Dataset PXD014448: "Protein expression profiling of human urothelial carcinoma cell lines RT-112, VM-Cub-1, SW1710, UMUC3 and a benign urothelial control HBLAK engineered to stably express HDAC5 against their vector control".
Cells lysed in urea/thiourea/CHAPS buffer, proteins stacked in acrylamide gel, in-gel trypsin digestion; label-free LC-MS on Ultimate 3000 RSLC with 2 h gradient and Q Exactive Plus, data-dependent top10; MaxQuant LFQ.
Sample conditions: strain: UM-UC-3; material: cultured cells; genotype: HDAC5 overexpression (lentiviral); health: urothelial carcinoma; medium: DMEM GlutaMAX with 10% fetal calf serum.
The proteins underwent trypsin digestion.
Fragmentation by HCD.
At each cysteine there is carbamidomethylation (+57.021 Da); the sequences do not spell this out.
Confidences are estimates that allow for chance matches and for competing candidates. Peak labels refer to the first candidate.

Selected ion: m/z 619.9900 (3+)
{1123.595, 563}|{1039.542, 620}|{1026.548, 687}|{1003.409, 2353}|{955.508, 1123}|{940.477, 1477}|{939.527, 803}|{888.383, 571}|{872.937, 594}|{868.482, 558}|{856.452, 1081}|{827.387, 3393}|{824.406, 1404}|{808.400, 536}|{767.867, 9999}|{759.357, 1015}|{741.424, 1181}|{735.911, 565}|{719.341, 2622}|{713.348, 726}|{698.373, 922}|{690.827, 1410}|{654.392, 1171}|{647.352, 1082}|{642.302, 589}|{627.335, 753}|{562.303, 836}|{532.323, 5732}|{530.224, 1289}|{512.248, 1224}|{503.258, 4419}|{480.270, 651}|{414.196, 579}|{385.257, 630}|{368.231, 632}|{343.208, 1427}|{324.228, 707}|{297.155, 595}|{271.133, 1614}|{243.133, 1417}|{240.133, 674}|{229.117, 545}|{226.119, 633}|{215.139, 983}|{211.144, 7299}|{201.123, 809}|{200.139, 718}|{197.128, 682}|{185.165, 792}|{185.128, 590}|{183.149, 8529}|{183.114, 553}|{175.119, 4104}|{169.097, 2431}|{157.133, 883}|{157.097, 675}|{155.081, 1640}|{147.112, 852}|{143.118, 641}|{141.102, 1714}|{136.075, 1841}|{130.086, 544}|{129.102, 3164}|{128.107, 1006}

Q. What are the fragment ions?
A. 175.119 y1 +R, 385.257 y3 +PL, 532.323 y4 +F, 647.352 y5 +D, 503.258 y8++ +SRD, 642.302 y10++ +YD, 690.827 y11++ +P, 719.341 y12++ +G, 767.867 y13++ +P, 512.248 y13+++, 824.406 y14++ +L, 872.937 y15++ +P, 211.144 b2 +LP, 324.228 b3 +L, 940.477 b9, 368.231 y3-NH3, 759.357 y13-NH3++, 183.149 a2, 155.081 PG internal, 530.224 PGPYD internal, 136.075 Y immonium

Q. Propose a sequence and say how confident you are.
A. LPLPGPYDSRDDFPLR
Confidence in the match: 99%
Runners-up: none